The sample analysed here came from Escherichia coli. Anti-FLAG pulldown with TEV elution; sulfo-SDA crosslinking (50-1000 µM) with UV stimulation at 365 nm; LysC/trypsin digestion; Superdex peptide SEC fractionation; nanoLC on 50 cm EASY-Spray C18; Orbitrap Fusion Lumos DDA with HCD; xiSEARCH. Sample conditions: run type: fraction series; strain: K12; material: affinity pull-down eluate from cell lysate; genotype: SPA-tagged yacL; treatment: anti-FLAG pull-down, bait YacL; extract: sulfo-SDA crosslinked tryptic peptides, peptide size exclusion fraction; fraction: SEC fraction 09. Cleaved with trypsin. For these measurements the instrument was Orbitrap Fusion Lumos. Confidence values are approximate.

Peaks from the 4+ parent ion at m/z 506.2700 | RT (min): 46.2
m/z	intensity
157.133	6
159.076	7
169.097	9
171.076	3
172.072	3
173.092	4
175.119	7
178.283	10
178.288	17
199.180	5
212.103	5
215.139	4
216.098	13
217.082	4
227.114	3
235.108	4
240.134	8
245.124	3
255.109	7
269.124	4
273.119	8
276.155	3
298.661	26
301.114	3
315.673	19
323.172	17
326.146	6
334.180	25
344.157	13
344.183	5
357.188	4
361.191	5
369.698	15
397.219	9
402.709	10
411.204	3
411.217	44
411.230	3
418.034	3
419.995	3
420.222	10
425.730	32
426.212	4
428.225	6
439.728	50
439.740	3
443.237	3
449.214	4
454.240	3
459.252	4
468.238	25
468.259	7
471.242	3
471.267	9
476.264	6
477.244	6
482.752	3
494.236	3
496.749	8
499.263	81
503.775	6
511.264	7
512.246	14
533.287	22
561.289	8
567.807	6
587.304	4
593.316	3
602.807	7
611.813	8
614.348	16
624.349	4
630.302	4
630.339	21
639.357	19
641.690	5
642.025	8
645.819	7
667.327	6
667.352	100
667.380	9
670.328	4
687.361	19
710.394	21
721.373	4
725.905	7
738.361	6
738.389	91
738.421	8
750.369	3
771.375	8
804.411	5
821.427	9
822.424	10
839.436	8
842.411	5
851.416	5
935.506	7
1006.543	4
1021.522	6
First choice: RHGLEQTIADTLGPGGIMR
Certainty: 99%
Could also be: none close
Modified residues: none
Calculated monoisotopic mass: 2021.0476 Da
Bonds covered: 12 of 18
Protein match: Alpha-galactosidase (melA, P06720)
Protein's organism: Escherichia coli
Precursor neutral mass: 2021.051 Da
Matched peaks:
175.119: y1 +R
476.264: y4 +GIM
533.287: y5 +G
630.339: y6 +P
315.673: y6^2
687.361: y7 +G
344.183: y7^2
593.316: b5
721.373: b6 +Q
361.191: b6^2
822.424: b7 +T
935.506: b8 +I
468.259: b8^2
1006.543: b9 +A
503.775: b9^2
561.289: b10^2 +D
611.813: b11^2 +T
670.328: y7-17
276.155: b2-18
804.411: b7-18
402.709: b7-18^2
459.252: b8-18^2
602.807: b11-18^2